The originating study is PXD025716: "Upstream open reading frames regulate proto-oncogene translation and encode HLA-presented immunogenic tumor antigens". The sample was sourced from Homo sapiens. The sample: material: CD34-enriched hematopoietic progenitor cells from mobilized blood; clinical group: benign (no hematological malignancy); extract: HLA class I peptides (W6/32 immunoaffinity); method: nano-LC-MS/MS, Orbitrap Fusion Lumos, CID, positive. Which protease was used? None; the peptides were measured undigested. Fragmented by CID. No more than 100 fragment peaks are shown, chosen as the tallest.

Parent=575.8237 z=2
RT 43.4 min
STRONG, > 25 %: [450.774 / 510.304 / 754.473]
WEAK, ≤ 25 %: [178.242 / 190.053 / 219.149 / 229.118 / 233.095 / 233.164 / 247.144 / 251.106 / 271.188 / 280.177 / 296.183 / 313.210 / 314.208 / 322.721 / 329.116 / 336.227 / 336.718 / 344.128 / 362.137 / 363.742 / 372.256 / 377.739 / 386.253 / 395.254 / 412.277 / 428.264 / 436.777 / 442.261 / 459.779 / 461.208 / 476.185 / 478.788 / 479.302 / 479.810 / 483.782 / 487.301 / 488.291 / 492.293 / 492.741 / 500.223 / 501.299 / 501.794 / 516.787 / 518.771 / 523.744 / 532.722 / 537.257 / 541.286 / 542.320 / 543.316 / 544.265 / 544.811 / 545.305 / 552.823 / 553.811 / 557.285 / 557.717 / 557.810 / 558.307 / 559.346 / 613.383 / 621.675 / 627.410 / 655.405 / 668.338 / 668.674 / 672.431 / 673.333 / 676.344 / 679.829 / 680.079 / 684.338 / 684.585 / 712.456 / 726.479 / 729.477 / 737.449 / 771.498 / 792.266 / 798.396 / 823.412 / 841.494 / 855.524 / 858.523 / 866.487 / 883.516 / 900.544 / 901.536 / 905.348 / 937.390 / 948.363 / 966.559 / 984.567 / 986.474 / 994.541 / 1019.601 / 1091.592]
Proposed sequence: RRVFIVETM
Conf.: firm
Mods: none; Elemental formula: C51H87N15O13S; Calculated mass: 1149.6328 Da; Mass error: -0.0 ppm; Intensity explained: 46%; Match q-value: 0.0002; Precursor neutral mass: 1149.633 Da
Assignments:
mz,ion
251.106,y2
994.541,y8
313.210,b2
412.277,b3
559.346,b4
280.177,b4²⁺
672.431,b5
336.718,b5²⁺
771.498,b6
386.253,b6²⁺
900.544,b7
450.774,b7²⁺
501.299,b8²⁺
233.095,y2-H2O
362.137,y3-H2O
461.208,y4-H2O
296.183,b2-NH3
395.254,b3-NH3
542.320,b4-NH3
655.405,b5-NH3
754.473,b6-NH3
377.739,b6-NH3²⁺
883.516,b7-NH3
442.261,b7-NH3²⁺
984.567,b8-NH3
492.293,b8-H2O²⁺
219.149,VF-CO internal
229.118,VE internal
247.144,VF internal